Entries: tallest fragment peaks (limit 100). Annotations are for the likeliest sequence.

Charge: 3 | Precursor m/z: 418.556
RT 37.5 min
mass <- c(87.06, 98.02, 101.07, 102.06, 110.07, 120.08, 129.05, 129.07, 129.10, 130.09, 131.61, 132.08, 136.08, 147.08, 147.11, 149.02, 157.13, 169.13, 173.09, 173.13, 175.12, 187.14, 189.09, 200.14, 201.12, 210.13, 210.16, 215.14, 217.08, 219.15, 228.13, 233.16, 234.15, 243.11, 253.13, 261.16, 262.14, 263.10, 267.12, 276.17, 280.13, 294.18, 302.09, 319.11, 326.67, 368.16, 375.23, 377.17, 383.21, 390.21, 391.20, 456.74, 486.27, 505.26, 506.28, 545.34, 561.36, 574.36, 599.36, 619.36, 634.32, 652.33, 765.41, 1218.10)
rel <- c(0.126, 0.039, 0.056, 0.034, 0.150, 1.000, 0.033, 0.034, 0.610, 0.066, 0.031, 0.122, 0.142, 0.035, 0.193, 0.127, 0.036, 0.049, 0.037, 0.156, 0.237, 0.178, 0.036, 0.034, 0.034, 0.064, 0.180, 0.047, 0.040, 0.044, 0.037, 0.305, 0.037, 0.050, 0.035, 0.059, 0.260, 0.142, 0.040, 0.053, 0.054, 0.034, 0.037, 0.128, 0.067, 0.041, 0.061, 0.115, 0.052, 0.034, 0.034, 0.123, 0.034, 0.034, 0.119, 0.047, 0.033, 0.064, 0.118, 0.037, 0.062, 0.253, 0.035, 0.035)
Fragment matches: 147.11: y1 +K | 262.14: y2 +D | 377.17: y3 +D | 189.09: y3^2 | 505.26: y4 +K | 253.13: y4^2 | 652.33: y5 +F | 326.67: y5^2 | 765.41: y6 +L | 383.21: y6^2 | 456.74: y7^2 +F | 506.28: y8^2 +V | 243.11: b2 +NQ | 129.10: y1-18 | 130.09: y1-17 | 634.32: y5-18 | 87.06: a1 | 391.20: FKD internal | 101.07: imm(Q) | 120.08: imm(F)
Putative peptide: NQVFLFKDDK
Reliability: 99%
Alternatives: nothing close
Modified residues: none; Formula: C58H88N14O17; Calculated monoisotopic mass: 1252.6452 Da; Share of listed intensity explained: 50%; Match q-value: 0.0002; From protein: Macrophage metalloelastase (MMP12, P39900); Residues: 342-351; Observed mass: 1252.646 Da

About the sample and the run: The sample material stems from Homo sapiens. Sample conditions: material: aortic valve leaflet; extract: 4 M guanidine hydrochloride extract (core matrisome), deglycosylated. Digestion: trypsin. The spectra come from Q Exactive HF, and fragmentation was by HCD.